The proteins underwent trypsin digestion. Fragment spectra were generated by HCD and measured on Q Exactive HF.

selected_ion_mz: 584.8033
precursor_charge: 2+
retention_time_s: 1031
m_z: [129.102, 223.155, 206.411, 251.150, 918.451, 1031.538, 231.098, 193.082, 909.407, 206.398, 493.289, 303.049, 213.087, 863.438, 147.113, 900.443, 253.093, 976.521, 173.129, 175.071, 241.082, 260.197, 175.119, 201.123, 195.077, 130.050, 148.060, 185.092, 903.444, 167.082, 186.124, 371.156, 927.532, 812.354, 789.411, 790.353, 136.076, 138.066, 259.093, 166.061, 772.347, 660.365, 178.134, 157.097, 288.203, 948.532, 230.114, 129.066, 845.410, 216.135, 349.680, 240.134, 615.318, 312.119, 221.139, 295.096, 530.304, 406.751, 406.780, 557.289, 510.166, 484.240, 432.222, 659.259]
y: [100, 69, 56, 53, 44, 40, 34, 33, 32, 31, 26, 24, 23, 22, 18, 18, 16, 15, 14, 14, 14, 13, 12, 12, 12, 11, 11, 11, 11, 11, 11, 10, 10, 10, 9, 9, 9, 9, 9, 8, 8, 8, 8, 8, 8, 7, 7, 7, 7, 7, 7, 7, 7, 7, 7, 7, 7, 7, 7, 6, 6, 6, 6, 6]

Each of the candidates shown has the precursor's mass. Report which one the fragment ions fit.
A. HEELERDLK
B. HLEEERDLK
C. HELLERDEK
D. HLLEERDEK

Final answer: B, HLEEERDLK. Matches among the b and y ions: 5 for A, 8 for B, 3 for C and 4 for D.

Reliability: 0.99
Peaks accounted for: 129.102: y1-H2O; 223.155: a2; 251.150: b2; 918.451: y7; 1031.538: y8; 909.407: b7; 147.113: y1; 900.443: y7-H2O; 260.197: y2; 789.411: y6; 660.365: y5